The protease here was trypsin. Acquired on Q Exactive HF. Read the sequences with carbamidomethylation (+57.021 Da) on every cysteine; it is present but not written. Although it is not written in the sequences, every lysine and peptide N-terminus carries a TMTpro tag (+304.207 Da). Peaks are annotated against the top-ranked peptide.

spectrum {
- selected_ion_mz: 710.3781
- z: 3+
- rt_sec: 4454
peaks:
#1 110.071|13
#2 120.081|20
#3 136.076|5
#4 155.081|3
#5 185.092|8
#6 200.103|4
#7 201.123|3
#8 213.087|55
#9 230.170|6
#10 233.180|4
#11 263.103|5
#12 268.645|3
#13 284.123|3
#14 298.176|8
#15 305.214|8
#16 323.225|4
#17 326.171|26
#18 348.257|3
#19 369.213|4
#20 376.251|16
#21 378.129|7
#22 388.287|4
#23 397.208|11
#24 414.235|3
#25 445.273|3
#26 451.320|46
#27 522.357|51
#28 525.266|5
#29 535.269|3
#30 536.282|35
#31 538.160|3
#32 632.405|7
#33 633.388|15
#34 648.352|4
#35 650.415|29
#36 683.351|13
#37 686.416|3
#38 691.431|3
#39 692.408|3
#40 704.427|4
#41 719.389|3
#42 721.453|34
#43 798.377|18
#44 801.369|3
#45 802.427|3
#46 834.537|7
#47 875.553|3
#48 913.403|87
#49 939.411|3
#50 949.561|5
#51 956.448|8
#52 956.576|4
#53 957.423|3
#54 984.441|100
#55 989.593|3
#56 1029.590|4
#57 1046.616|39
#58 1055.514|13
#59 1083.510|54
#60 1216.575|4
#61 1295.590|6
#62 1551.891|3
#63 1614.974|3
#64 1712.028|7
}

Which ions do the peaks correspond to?
mz,ion
451.320,y1 +K
522.357,y2 +A
650.415,y3 +Q
721.453,y4 +A
834.537,y5 +I
949.561,y6 +D
1046.616,y7 +P
376.251,b1 +A
536.282,b2 +C
683.351,b3 +F
798.377,b4 +D
913.403,b5 +D
984.441,b6 +A
1083.510,b7 +V
1295.590,b9 +PD
632.405,y3-H2O
633.388,y3-NH3
704.427,y4-NH3
1029.590,y7-NH3
348.257,a1
956.448,a6
1055.514,a7
185.092,int(PD-CO)
200.103,int(AQ)
213.087,int(PD)
263.103,int(FD)
326.171,int(PDI)
378.129,int(FDD)
397.208,int(PDIA)
525.266,int(PDIAQ)
538.160,int(CFDD)
120.081,imm(F)
305.214,intact tag

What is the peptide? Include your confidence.
- ACFDDAVPDIAQAK - 0.99

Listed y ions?
y1, y2, y3, y4, y5, y6 and y7.

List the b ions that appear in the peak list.
b1, b2, b3, b4, b5, b6, b7 and b9.

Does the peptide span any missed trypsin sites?
None present.